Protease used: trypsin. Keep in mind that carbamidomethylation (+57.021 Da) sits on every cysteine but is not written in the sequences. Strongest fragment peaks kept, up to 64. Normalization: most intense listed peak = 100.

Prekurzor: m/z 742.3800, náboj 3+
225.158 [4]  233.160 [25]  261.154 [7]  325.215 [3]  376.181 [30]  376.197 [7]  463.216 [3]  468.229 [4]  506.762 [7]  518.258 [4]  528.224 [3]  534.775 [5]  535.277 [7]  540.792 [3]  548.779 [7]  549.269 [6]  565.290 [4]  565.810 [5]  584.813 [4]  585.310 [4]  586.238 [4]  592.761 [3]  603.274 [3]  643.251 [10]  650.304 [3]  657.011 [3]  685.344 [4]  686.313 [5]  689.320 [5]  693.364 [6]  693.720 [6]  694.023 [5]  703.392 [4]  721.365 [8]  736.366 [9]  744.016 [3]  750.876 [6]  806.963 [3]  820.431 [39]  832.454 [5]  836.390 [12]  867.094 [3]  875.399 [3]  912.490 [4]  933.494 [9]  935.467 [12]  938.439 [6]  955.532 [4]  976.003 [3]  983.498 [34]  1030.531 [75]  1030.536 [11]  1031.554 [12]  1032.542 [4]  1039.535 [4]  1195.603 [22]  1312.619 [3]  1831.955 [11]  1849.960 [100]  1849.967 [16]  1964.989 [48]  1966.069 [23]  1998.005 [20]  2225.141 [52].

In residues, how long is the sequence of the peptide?
Peptide length = 19 residues.

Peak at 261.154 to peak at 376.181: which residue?
A residue mass of 115.027, that of aspartate (D), matches the observed gap of 115.027.

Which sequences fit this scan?
FLDPPLHEFVPTEEADIKK, 0.99

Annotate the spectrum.
233.160: a2 | 261.154: b2 | 376.181: b3 | 506.762: y9-H2O(2+) | 528.224: int. PTEEA | 548.779: b9(2+) | 643.251: int. PTEEAD | 693.364: y18(3+) | 703.392: y6 | 721.365: int. PPLHEF | 820.431: b7 | 832.454: y7 | 933.494: y8 | 1030.536: y9 | 1039.535: y18(2+) | 1195.603: b10 | 1831.955: y16-H2O | 1849.967: y16 | 1964.989: y17 | 2225.141: precursor